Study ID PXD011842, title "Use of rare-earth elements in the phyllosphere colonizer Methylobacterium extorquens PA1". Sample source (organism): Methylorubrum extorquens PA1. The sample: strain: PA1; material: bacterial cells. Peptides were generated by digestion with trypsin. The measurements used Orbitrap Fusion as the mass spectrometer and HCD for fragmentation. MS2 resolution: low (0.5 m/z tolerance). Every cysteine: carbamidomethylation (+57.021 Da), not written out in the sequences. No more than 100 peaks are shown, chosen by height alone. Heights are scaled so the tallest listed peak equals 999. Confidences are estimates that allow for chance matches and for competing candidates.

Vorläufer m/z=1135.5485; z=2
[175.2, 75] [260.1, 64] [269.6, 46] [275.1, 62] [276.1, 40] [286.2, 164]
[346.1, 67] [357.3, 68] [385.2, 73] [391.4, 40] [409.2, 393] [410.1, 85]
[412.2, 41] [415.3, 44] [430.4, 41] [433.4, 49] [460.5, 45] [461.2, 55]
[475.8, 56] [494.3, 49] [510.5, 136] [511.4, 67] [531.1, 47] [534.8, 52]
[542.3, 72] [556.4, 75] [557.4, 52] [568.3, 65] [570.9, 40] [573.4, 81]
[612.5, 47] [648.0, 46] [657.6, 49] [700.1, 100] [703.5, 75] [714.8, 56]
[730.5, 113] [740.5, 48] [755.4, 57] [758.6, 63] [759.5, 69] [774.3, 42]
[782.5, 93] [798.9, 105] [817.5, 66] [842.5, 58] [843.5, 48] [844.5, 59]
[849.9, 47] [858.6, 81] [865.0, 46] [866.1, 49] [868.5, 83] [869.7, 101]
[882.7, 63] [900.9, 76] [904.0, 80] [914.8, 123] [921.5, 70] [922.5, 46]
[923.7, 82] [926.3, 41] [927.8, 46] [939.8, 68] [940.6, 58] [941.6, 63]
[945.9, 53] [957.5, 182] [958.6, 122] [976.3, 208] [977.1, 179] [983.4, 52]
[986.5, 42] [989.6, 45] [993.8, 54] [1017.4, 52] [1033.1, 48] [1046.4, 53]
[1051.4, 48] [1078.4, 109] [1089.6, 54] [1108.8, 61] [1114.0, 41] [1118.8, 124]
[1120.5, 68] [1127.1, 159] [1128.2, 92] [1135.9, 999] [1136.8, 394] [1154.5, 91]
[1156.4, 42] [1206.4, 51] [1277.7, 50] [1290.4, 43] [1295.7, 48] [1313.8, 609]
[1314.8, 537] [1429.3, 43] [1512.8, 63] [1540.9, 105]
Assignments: y(1) at 175.2 | b(3) at 286.2 | a(4) at 357.3 | b(4) at 385.2 | y(3)-H2O at 391.4 | y(3) at 409.2 | y(3) iso1 at 410.1 | y(4) at 510.5 | y(11)(2+) at 657.6 | b(7) at 730.5 | y(6)-H2O at 740.5 | y(6) at 758.6 | b(8) at 844.5 | b(9) at 957.5 | b(9) iso1 at 958.6 | y(8) at 986.5 | y(11)-H2O at 1295.7 | y(11) at 1313.8 | y(11) iso1 at 1314.8 | b(14) at 1512.8 | y(13) at 1540.9
Assignment: N[+0.9840]GIVCNANIPTEEVFTTPHR (confidence 95%)
Elemental formula: C97H152N28O33S
Theoretical neutral mass: 2269.0797 Da
Mass error: +1.2 ppm
Matched intensity: 32%
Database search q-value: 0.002
Neutral mass: 2269.082 Da